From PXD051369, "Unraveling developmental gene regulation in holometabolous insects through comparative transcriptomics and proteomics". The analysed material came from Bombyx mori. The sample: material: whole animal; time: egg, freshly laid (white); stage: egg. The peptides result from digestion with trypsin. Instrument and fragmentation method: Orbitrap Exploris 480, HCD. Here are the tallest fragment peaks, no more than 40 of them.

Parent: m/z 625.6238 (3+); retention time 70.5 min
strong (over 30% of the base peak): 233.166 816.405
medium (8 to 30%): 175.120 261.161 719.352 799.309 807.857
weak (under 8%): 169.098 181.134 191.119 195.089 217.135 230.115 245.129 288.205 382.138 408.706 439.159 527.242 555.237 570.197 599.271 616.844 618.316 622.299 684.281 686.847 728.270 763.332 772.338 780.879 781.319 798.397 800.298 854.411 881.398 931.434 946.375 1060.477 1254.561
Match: LFAGTMGHEDPPGNFER - 99%
PTMs: none | Share of listed intensity explained: 73% | Species: Bombyx mori | Precursor neutral mass: 1873.850 Da | Order not fixed by the main ion series: G4-M6, G13-E16
Peak labels: 175.120 y1 | 195.089 internal GH | 230.115 internal AGT | 233.166 a2 | 261.161 b2 | 382.138 internal HED | 408.706 y7++ | 439.159 internal GHED | 599.271 y10++ | 622.299 y5 | 719.352 y6 | 763.332 y14-H2O++ | 772.338 y14++ | 798.397 y7-H2O | 807.857 y15++ | 816.405 y7 | 881.398 y16++ | 931.434 y8 | 1060.477 y9 | 1254.561 y11